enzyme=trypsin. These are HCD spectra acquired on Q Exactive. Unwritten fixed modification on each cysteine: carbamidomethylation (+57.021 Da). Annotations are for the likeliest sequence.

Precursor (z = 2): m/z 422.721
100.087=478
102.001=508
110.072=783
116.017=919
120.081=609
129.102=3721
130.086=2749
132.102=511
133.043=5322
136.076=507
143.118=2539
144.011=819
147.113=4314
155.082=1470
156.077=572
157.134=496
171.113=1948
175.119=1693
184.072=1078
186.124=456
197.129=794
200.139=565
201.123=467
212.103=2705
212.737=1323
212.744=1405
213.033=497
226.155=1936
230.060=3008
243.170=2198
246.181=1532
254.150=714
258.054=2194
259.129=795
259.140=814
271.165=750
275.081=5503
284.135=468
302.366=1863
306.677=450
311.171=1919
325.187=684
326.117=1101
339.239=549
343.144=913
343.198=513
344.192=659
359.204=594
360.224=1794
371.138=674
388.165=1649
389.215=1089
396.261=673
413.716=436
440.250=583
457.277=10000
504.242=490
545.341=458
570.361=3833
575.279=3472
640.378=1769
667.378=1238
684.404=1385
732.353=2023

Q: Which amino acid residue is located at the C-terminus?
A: Lysine, written K.

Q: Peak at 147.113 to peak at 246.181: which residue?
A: Observed difference: 99.068. Matching residue: valine (V). Residue mass: 99.068.

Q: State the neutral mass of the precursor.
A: It comes to 843.427 Da, via (m/z − 1.00728) × 2.

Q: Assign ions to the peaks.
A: [(147.113, "y1 +K"), (246.181, "y2 +V"), (360.224, "y3 +N"), (457.277, "y4 +P"), (570.361, "y5 +L"), (684.404, "y6 +N"), (275.081, "b2 +CN"), (388.165, "b3 +L"), (129.102, "y1-H2O"), (130.086, "y1-NH3"), (343.198, "y3-NH3"), (440.250, "y4-NH3"), (667.378, "y6-NH3"), (258.054, "b2-NH3"), (371.138, "b3-NH3"), (133.043, "a1"), (413.716, "precursor-H2O++"), (212.103, "int(PN)"), (311.171, "int(PNV)"), (325.187, "int(NLP)")]

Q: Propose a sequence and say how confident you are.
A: CNLPNVK (secure, 99%)

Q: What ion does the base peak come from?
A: mz=457.277; ion=y4; description=the last 4 residues (PNVK), charge 1+

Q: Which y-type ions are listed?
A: y1, y2, y3, y4, y5 and y6.